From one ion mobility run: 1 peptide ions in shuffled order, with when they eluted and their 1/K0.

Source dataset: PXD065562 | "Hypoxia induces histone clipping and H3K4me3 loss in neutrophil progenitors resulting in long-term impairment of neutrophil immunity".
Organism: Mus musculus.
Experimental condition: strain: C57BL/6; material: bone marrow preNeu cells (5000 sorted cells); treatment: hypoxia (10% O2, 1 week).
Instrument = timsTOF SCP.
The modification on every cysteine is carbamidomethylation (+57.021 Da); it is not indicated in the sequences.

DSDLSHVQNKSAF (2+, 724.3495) RT 14.0 min; 1/K0 = 1.026